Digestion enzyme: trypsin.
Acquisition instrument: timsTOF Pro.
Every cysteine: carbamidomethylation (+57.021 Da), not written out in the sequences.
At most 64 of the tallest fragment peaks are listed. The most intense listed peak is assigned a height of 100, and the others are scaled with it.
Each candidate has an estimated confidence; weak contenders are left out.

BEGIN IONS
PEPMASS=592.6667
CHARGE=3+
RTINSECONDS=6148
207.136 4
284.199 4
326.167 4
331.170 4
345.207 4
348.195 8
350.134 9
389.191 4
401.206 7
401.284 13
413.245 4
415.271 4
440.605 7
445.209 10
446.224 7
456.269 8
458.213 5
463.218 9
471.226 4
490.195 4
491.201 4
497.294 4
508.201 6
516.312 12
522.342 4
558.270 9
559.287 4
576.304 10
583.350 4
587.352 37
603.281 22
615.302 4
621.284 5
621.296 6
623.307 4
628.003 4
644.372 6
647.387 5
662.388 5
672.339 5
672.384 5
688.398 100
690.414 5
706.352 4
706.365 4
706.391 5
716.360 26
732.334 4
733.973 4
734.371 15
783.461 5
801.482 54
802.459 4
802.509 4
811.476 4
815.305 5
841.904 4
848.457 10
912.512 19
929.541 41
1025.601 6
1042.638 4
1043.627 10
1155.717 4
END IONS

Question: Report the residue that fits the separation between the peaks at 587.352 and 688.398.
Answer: Between the peaks lies a gap of 101.046, matching threonine (T), for which the residue mass is 101.048.

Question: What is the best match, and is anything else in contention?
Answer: GTLDSFLIQITADILR
Confidence in the match: very high
Also possible: -

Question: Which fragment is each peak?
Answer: 688.40 [y6]; 801.48 [y7]; 929.54 [y8]; 587.35 [y5]; 716.36 [b7-H2O]; 603.28 [b6-H2O]; 912.51 [y8-NH3]; 734.37 [b7]; 401.28 [y3]; 516.31 [y4]; 350.13 [internal DSF]; 463.22 [internal LDSF]; 456.27 [y8-H2O^2]; 1025.60 [y9-NH3]; 621.28 [b6]; 783.46 [y7-H2O]; 1042.64 [y9]; 1155.72 [y10]

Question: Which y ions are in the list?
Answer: y3, y4, y5, y6, y7, y8, y9 and y10.